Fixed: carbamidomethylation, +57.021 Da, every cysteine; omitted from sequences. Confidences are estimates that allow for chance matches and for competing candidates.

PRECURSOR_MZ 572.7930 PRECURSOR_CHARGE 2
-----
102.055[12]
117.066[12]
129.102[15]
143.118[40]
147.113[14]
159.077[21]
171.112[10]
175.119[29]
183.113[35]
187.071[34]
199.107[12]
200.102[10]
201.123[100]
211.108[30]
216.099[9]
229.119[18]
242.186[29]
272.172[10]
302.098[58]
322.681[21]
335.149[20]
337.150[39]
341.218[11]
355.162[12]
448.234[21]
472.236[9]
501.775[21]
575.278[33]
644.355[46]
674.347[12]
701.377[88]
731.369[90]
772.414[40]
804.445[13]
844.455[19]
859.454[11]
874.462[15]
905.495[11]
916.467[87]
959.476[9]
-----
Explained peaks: 175.119 y1 +R, 335.149 y2 +C, 448.234 y3 +I, 644.355 y5 +PV, 322.681 y5^2+, 701.377 y6 +G, 772.414 y7 +A, 859.454 y8 +S, 916.467 y9 +G, 229.119 b2 +EV, 211.108 b2-H2O, 355.162 b4-H2O, 102.055 a1, 201.123 a2, 159.077 int. SA, 216.099 int. GSA
Likeliest peptide: EVGSAGPVICR
Match confidence: 99%
Chemical formula: C47H81N15O16S | Monoisotopic mass: 1143.5706 Da | Mass error: +0.7 ppm | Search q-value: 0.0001 | From protein: Proton myo-inositol cotransporter (SLC2A13, Q96QE2) | Species: Homo sapiens | Observed mass: 1143.571 Da

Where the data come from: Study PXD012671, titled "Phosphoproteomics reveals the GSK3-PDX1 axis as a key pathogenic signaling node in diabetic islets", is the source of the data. Species in the dataset: Homo sapiens and Mus musculus. Recorded for this sample: material: pancreatic islets. Digestion: trypsin. Fragment spectra were generated by HCD and measured on Q Exactive.